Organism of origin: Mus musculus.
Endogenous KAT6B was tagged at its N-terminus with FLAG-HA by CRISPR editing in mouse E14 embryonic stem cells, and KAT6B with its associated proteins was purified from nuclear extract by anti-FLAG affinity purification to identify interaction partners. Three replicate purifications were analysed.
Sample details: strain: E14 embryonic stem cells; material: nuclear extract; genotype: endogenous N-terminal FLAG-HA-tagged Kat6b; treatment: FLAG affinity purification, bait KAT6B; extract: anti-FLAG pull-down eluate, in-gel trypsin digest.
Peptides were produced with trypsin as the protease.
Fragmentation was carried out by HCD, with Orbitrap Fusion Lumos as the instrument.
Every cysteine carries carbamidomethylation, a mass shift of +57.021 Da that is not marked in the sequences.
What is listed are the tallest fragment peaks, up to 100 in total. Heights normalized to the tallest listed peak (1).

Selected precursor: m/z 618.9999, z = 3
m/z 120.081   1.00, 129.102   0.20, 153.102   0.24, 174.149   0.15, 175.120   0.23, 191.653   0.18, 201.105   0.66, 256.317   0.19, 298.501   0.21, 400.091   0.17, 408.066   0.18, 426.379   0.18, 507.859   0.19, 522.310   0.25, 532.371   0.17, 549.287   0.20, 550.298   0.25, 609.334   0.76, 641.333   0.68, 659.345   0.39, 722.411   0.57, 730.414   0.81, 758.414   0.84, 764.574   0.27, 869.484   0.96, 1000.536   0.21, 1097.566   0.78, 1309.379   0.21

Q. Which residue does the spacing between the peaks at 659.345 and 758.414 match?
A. Subtraction gives 99.069, which matches the residue mass of valine (V) (99.068).

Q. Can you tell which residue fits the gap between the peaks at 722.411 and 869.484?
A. It works out to 147.073, which fits phenylalanine (F) (residue mass 147.068).

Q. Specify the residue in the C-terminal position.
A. R = arginine.

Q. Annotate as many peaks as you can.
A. 175.120 -> y1, 522.310 -> y4, 609.334 -> y5, 722.411 -> y6, 869.484 -> y7, 1000.536 -> y8, 1097.566 -> y9, 549.287 -> y9++, 659.345 -> b6, 758.414 -> b7, 641.333 -> b6-H2O, 730.414 -> a7, 120.081 -> Imm-F

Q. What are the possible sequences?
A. RNSSLTVPMFLSLFSR - very high

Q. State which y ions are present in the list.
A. y1, y4, y5, y6, y7, y8 and y9.

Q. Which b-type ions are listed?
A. b6 and b7.

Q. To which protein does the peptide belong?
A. Myb-binding protein 1A (Mybbp1a, Q7TPV4), residues 984 to 999.